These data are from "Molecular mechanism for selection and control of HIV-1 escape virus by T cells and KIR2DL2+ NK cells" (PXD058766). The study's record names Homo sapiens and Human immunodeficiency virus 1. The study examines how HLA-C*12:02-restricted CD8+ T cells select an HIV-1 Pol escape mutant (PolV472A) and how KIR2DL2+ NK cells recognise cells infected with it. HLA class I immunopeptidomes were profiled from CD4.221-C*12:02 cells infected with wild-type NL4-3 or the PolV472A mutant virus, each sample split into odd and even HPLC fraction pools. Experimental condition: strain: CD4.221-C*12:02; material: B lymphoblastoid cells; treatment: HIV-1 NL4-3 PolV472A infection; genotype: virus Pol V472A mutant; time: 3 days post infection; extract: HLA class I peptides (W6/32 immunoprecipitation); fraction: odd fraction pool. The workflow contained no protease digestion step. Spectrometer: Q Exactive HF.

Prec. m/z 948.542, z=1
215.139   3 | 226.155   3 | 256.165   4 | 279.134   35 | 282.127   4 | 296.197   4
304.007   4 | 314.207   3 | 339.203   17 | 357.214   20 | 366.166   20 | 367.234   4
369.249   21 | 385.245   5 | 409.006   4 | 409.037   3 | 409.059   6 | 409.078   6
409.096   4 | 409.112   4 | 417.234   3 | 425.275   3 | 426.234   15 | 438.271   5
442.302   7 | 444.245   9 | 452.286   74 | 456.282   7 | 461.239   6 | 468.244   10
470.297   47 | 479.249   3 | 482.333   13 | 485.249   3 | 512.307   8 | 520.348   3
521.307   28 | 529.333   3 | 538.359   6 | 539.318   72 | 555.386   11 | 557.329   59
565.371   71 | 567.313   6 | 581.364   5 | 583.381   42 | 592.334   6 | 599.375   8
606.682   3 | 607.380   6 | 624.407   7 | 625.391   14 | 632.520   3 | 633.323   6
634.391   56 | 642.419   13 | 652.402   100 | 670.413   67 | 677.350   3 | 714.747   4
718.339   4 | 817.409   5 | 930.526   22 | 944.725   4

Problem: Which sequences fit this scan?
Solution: TIAALLSPY
Reliability: confident, 99%

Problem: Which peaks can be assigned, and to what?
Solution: 215.14 [b2], 256.17 [internal IAA], 279.13 [y2], 296.20 [internal LLS-H2O], 314.21 [internal LLS], 339.20 [b4-H2O], 357.21 [b4], 366.17 [y3], 369.25 [internal IAAL], 385.25 [internal ALLS], 442.30 [a5], 452.29 [b5-H2O], 461.24 [y4-H2O], 470.30 [b5], 479.25 [y4], 555.39 [a6], 565.37 [b6-H2O], 583.38 [b6], 592.33 [y5], 642.42 [a7], 652.40 [b7-H2O], 670.41 [b7], 930.53 [precursor-H2O]

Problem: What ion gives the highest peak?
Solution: The ion b7-H2O gives the peak at m/z 652.402; it corresponds to the first 7 residues (TIAALLS), charge 1+ after loss of water.

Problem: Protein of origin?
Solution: Transthyretin (TTR, P02766, Homo sapiens), residues 126 to 134 (shared; other genes: 1).

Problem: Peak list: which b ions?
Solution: b2, b4, b5, b6 and b7.